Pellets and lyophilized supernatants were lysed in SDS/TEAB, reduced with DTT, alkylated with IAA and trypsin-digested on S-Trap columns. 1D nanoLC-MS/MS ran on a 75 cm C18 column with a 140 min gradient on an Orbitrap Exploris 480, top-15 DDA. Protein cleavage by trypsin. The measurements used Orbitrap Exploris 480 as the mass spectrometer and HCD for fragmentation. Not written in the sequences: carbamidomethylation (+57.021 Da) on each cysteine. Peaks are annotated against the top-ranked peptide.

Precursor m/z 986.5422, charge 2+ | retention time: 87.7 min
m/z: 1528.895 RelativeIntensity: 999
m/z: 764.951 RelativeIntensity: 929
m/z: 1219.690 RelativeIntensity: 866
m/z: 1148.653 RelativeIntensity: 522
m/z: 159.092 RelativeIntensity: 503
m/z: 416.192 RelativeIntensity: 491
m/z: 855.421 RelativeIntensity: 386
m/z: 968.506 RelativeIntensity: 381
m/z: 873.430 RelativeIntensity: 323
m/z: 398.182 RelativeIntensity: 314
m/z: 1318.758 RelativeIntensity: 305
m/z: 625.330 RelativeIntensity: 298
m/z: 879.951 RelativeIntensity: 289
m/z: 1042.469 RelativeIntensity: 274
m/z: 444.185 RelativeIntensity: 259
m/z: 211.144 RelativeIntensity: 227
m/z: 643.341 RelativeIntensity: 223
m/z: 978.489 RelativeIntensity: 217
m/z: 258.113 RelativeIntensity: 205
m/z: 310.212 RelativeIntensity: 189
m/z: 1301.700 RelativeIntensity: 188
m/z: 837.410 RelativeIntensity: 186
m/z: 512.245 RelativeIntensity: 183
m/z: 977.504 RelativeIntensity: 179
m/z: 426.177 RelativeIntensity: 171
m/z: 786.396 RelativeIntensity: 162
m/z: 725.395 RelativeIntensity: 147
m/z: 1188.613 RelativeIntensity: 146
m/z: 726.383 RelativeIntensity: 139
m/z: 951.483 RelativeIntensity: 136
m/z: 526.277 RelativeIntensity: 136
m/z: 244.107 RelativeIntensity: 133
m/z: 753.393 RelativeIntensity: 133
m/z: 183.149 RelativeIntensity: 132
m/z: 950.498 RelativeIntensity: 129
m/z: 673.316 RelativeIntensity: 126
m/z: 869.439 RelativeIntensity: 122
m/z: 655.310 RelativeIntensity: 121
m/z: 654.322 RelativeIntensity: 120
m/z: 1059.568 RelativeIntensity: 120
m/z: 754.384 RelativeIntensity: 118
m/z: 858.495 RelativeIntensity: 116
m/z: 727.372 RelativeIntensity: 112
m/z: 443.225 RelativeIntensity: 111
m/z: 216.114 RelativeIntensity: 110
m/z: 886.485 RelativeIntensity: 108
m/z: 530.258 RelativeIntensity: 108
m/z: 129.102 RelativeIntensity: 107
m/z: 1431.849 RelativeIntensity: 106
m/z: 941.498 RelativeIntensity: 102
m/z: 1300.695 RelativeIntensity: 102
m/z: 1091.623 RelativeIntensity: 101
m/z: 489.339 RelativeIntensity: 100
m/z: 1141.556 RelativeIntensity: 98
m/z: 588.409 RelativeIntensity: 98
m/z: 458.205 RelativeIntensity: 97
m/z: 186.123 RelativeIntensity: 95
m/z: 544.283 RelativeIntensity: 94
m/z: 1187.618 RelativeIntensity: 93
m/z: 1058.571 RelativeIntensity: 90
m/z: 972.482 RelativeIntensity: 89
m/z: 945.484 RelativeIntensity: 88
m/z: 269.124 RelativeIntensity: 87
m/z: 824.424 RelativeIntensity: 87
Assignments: y4 at 489.339 | y5 at 588.409 | y10 at 1091.623 | y11 at 1148.653 | y12 at 1219.690 | y13 at 1318.758 | y14 at 1431.849 | y15 at 1528.895 | y15^2+ at 764.951 | b3 at 258.113 | b4 at 444.185 | b6 at 654.322 | b7 at 753.393 | b8 at 824.424 | y1-H2O at 129.102 | b4-H2O at 426.177 | a4 at 416.192 | a7 at 725.395 | int PL-CO at 183.149 | int PL at 211.144 | int GW-CO at 216.114 | int GW at 244.107 | int PLV at 310.212 | W immonium at 159.092
Putative peptide: EAGWPLVAGSSTLDVTKIK (confidence 0.99)
Mods: none | Calculated mass: 1971.0677 Da | Precursor error: +1.1 ppm | Share of listed intensity explained: 52% | Bond coverage: 9 of 18 | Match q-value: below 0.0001 | Order not fixed by the main ion series: E1-G3, S10-D14, T16-K19